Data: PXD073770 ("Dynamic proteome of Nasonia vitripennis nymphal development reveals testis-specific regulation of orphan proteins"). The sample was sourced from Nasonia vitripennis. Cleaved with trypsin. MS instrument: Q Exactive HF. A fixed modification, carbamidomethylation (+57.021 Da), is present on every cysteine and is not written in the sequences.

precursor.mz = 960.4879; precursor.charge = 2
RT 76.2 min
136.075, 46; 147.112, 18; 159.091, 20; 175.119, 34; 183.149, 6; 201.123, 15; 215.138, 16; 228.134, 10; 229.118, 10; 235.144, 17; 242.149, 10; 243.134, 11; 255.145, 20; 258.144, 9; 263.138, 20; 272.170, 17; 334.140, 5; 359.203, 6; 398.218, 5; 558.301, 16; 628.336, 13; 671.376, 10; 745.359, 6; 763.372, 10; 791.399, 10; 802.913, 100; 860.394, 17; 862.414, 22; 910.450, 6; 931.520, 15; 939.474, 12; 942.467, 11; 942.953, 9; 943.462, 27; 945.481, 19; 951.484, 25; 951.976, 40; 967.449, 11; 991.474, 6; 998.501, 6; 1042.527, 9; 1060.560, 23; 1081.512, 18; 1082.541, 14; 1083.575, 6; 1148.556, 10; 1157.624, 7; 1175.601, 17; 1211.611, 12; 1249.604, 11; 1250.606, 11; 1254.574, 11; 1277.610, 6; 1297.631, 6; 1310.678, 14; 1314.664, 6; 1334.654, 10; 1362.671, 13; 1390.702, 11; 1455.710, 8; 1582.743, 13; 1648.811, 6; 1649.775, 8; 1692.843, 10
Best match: SLDSWRDEFLIQASPR
Conf.: near certain, 99%
Elemental formula: C85H130N24O27; Precursor error: +3.9 ppm; Explained intensity: 47%; Bond coverage: 10 of 15; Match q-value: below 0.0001; Organism: Nasonia vitripennis; Observed mass: 1918.961 Da; Residues the ladder does not order: S1-L2, S4-R6, F9-L10, Q12-A13
Ion assignments:
136.075, 46 "?"; 147.112, 18 "?"; 159.091, 20 "imm(W)"; 175.119, 34 "y1"; 183.149, 6 "?"; 201.123, 15 "b2"; 215.138, 16 "?"; 228.134, 10 "?"; 229.118, 10 "int(LD)"; 235.144, 17 "?"; 242.149, 10 "int(IQ)"; 243.134, 11 "?"; 255.145, 20 "y2-17"; 258.144, 9 "?"; 263.138, 20 "?"; 272.170, 17 "y2"; 334.140, 5 "?"; 359.203, 6 "y3"; 398.218, 5 "?"; 558.301, 16 "y5"; 628.336, 13 "?"; 671.376, 10 "y6"; 745.359, 6 "b6"; 763.372, 10 "?"; 791.399, 10 "?"; 802.913, 100 "y13(2+)"; 860.394, 17 "b7"; 862.414, 22 "?"; 910.450, 6 "?"; 931.520, 15 "y8"; 939.474, 12 "?"; 942.467, 11 "?"; 942.953, 9 "?"; 943.462, 27 "?"; 945.481, 19 "?"; 951.484, 25 "precursor-18(2+)"; 951.976, 40 "precursor-17(2+)"; 967.449, 11 "?"; 991.474, 6 "?"; 998.501, 6 "?"; 1042.527, 9 "?"; 1060.560, 23 "y9"; 1081.512, 18 "?"; 1082.541, 14 "?"; 1083.575, 6 "?"; 1148.556, 10 "?"; 1157.624, 7 "?"; 1175.601, 17 "y10"; 1211.611, 12 "?"; 1249.604, 11 "b10"; 1250.606, 11 "b10 M+1"; 1254.574, 11 "?"; 1277.610, 6 "?"; 1297.631, 6 "?"; 1310.678, 14 "?"; 1314.664, 6 "y11-17"; 1334.654, 10 "?"; 1362.671, 13 "b11"; 1390.702, 11 "?"; 1455.710, 8 "?"; 1582.743, 13 "?"; 1648.811, 6 "b14"; 1649.775, 8 "?"; 1692.843, 10 "?"